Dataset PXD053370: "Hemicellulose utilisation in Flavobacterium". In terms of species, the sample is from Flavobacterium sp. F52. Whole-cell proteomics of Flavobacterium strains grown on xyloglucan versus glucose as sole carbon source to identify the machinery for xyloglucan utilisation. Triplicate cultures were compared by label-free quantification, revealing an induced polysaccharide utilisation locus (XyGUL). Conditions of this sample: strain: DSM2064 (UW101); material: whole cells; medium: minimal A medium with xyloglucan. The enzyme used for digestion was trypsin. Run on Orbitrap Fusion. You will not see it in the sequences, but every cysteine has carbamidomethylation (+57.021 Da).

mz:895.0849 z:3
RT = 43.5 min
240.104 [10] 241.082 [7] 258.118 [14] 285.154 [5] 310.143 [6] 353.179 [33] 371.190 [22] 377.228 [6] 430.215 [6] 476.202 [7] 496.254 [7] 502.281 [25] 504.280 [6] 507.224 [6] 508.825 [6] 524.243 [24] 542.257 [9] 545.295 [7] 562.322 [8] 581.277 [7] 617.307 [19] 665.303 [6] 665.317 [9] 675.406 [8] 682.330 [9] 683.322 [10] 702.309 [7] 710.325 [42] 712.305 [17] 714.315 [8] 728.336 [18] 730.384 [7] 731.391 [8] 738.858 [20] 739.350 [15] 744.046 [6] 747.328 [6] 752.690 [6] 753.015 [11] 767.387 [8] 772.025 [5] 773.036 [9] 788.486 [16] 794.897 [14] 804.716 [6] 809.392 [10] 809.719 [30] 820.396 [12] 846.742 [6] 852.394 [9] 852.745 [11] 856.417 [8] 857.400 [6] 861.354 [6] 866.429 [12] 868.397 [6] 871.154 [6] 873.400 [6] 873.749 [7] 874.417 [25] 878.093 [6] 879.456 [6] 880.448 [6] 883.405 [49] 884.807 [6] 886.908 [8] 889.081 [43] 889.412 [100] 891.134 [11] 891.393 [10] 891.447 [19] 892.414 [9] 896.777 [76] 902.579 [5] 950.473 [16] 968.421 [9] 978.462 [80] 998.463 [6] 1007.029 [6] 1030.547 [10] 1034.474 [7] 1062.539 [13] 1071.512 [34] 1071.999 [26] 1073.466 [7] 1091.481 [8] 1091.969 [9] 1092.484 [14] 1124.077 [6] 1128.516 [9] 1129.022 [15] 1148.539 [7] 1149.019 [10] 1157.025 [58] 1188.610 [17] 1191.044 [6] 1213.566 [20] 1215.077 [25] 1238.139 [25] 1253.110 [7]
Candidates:
- EQLGNWYGM(ox)LFHEGQFLDPVMR | 0.99
Modified residues: oxidation on M9
Chemical formula: C122H175N31O34S2
Explained intensity: 44%
Bonds covered: 11 of 21
Precursor neutral mass: 2682.233 Da
Order not shown by the fragments: E1-Q2, G8-M9, L10-E13, G14-F16, P19-R22
What each peak is:
- 502.281: y4
- 617.307: y5
- 730.384: y6
- 1062.539: y9
- 794.897: y13^2
- 978.462: y16^2
- 1071.512: y17^2
- 1128.516: y18^2
- 1157.025: y19^2
- 1213.566: y20^2
- 371.190: b3
- 542.257: b5
- 728.336: b6
- 891.393: b7
- 1091.481: b18^2
- 1148.539: y19-NH3^2
- 241.082: b2-NH3
- 353.179: b3-H2O
- 524.243: b5-H2O
- 710.325: b6-H2O
- 873.400: b7-H2O
- 968.421: b16-H2O^2
- 873.749: precursor-CH4SO^3
- 889.081: precursor-H2O^3
- 889.412: precursor-NH3^3
- 285.154: internal LGN
- 1129.022: y18^2 M+1